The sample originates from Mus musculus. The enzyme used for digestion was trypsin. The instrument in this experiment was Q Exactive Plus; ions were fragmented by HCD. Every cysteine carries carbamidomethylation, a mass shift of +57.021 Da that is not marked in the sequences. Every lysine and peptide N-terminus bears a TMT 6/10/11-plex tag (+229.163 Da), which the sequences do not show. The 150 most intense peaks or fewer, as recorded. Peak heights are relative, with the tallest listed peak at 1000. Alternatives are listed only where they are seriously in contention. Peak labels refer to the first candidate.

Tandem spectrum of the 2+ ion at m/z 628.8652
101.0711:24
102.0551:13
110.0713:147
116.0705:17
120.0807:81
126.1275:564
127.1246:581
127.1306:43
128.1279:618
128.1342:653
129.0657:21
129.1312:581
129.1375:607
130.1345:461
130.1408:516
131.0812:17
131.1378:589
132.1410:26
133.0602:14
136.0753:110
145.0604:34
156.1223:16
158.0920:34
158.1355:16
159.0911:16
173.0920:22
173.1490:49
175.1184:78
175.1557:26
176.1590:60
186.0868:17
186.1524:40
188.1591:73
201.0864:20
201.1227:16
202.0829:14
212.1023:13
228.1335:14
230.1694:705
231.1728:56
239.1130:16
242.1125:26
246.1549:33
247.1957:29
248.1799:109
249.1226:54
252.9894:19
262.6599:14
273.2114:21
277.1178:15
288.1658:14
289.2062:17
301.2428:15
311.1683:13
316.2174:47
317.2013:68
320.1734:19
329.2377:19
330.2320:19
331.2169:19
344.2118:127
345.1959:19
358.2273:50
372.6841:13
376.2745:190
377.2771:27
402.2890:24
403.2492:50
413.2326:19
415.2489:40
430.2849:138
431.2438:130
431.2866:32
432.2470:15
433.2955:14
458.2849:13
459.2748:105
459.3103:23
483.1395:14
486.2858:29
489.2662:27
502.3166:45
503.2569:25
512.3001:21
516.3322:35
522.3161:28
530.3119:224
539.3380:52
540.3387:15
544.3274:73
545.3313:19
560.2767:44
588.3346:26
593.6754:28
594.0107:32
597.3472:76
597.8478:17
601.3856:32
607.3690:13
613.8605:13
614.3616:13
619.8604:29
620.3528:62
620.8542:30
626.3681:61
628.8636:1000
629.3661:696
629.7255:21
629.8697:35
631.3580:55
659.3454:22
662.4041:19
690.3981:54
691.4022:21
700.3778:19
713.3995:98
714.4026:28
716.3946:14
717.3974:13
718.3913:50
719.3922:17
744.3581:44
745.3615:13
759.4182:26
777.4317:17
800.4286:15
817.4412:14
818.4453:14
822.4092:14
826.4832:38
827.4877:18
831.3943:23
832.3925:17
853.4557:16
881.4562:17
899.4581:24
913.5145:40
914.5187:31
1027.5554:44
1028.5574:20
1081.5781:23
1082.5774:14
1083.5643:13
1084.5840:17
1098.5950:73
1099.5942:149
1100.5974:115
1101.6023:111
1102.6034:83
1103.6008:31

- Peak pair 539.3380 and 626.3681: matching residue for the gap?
  Gap: 87.0301 | Match: serine (S) | Residue mass: 87.0320

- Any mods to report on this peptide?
  No modification to report.

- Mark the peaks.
  126.1275 tag reporter
127.1246 tag reporter
127.1306 tag reporter
128.1279 tag reporter
128.1342 tag reporter
129.1312 tag reporter
129.1375 tag reporter
130.1345 tag reporter
130.1408 tag reporter
131.1378 tag reporter
132.1410 tag reporter iso1
136.0753 Imm-Y
230.1694 cleaved tag
231.1728 cleaved tag iso1
316.2174 a(1)
344.2118 b(1)
376.2745 y(1)
377.2771 y(1) iso1
403.2492 a(2)
413.2326 b(2)-H2O
431.2438 b(2)
432.2470 b(2) iso1
516.3322 a(3)
522.3161 y(2)-NH3
539.3380 y(2)
540.3387 y(2) iso1
544.3274 b(3)
545.3313 b(3) iso1
619.8604 precursor-H2O++
620.3528 precursor-NH3++
620.8542 precursor-NH3++ iso1
626.3681 y(3)
628.8636 precursor++
629.3661 precursor++ iso1
629.8697 precursor++ iso2
631.3580 b(4)
690.3981 a(5)
691.4022 a(5) iso1
700.3778 b(5)-H2O
713.3995 y(4)
714.4026 y(4) iso1
718.3913 b(5)
719.3922 b(5) iso1
826.4832 y(5)
827.4877 y(5) iso1
853.4557 a(6)
881.4562 b(6)
913.5145 y(6)
914.5187 y(6) iso1

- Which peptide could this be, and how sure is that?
  NSLSSYK
Posterior probability: 99%
Alternative assignments: none close

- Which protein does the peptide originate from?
  PC-esterase domain-containing protein 1B (Pced1b, Q8BGX1), residues 134 to 140.

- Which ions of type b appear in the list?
  b1, b2, b3, b4, b5 and b6.